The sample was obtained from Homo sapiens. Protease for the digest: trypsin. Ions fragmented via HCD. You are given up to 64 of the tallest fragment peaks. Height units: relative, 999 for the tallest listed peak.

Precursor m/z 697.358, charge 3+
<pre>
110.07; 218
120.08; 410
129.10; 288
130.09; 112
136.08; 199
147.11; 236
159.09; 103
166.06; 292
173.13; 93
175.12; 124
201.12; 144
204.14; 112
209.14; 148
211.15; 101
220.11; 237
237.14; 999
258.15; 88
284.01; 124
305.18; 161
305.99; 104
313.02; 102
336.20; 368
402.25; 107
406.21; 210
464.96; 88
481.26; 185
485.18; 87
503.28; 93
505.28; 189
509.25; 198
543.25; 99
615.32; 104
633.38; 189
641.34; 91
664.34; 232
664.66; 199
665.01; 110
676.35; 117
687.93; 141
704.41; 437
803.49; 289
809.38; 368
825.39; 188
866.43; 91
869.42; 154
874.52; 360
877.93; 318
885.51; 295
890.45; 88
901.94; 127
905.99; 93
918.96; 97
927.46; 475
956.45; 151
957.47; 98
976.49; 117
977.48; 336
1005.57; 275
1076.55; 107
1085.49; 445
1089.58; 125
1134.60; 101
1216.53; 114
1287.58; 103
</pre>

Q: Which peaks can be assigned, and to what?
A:
imm. H 110.07
imm. F 120.08
y1-H2O 129.10
y1-NH3 130.09
y1 147.11
internal VT-CO 173.13
internal VT 201.12
a2 209.14
b2 237.14
y2-NH3 258.15
b3 336.20
y7 2+ 402.25
y3 406.21
y9 2+ 503.28
y4 505.28
b9 2+ 543.25
y5 633.38
y11 2+ 641.34
y17 3+ 664.34
y6 704.41
y7 803.49
b7 809.38
y15-NH3 2+ 869.42
y8 874.52
y15 2+ 877.93
y16-NH3 2+ 918.96
y16 2+ 927.46
b8 956.45
y9 1005.57
b9 1085.49
y10 1134.60
b10 1216.53
b11 1287.58

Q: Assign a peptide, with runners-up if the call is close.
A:
1) VHVTQEDFEMAVAKVMQK (confidence 99%)